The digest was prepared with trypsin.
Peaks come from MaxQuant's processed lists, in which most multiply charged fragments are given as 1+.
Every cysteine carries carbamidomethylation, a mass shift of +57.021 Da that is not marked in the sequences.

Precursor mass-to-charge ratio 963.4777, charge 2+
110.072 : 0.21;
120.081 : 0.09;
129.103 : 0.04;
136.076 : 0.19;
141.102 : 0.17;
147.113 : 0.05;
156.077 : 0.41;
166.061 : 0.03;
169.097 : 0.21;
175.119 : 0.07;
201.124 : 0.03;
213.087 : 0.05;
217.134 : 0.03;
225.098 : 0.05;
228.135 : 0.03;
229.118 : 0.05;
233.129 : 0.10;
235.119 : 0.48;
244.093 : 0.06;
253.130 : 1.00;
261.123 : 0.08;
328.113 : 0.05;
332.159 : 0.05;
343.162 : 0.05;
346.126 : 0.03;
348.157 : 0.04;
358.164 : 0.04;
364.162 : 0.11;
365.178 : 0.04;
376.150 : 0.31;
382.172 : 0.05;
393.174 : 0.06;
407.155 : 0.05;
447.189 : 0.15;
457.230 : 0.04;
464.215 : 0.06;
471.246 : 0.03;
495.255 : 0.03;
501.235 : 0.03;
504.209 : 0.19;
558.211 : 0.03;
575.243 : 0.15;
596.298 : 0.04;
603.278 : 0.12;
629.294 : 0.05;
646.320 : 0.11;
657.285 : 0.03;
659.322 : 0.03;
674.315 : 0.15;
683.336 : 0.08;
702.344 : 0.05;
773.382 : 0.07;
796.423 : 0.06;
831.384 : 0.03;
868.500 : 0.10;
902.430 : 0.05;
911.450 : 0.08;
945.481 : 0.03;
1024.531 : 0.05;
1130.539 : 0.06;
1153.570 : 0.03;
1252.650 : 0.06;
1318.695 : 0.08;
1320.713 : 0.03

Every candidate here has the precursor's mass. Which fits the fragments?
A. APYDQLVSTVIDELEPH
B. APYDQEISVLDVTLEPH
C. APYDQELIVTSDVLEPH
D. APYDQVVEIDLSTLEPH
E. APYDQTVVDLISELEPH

Result: D, APYDQVVEIDLSTLEPH.

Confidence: 0.99
Labelled peaks:
253.130,y2
235.119,y2-H2O
156.077,y1
376.150,internal-PYD
169.097,b2
110.072,imm H
504.209,internal-PYDQ
136.076,imm Y
141.102,a2
575.243,b5
447.189,b4
674.315,b6
603.278,internal-PYDQV
646.320,a6
364.162,y3-H2O
233.129,internal-PY-CO
911.450,y8
683.336,y6
261.123,internal-PY
773.382,b7
1252.650,y11
1130.539,b10
796.423,y7
244.093,internal-DQ
1024.531,y9
332.159,b3
902.430,b8
382.172,y3
407.155,internal-YDQ
702.344,internal-PYDQVV
343.162,internal-DQV
229.118,internal-VE
596.298,y5
358.164,internal-EID
457.230,internal-VEID
1153.570,y10
228.135,internal-QV
495.255,y4
657.285,b6-NH3
201.124,internal-LS
471.246,internal-EIDL